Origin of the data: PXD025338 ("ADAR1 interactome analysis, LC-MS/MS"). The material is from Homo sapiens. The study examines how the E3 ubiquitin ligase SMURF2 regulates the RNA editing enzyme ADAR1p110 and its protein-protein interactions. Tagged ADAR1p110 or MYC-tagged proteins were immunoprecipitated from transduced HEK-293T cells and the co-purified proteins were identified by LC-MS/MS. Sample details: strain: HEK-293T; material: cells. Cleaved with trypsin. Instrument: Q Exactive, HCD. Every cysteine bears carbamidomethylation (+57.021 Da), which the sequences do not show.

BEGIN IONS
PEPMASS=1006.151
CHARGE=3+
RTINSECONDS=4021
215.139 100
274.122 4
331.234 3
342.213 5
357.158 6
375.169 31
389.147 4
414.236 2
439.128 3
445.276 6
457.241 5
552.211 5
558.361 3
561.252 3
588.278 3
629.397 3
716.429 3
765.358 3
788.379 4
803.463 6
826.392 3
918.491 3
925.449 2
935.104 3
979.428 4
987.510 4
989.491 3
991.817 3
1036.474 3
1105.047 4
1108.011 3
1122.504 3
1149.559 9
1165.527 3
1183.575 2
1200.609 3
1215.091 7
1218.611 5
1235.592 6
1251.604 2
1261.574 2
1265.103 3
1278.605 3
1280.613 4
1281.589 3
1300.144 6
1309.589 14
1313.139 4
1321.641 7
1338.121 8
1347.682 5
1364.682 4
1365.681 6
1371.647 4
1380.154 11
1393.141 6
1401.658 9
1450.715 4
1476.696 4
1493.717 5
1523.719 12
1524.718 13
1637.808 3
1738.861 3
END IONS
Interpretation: GLK(carb)DMGYGNWISKPQEEKNFYLCPV (prob. 0.55) / (carb)-GLKDMGYGNWISKPQEEKNFYLCPV (prob. 0.25)
Observed mass: 3015.431 Da
Fragment ions for the first candidate: [(215.139, "y2"), (274.122, "int. LC"), (342.213, "b3"), (357.158, "y3-H2O"), (375.169, "y3"), (457.241, "b4"), (588.278, "b5"), (979.428, "b9"), (1105.047, "y18++"), (1165.527, "b10"), (1183.575, "b20++"), (1215.091, "y20++"), (1261.574, "b11-NH3"), (1265.103, "b21++"), (1278.605, "b11"), (1280.613, "y21++"), (1281.589, "y10-NH3"), (1313.139, "b22-NH3++"), (1321.641, "b22++"), (1338.121, "y22++"), (1393.141, "b23-NH3++"), (1401.658, "b23++"), (1476.696, "b13-NH3"), (1493.717, "b13"), (1523.719, "y12"), (1524.718, "y12 M+1"), (1738.861, "y14")]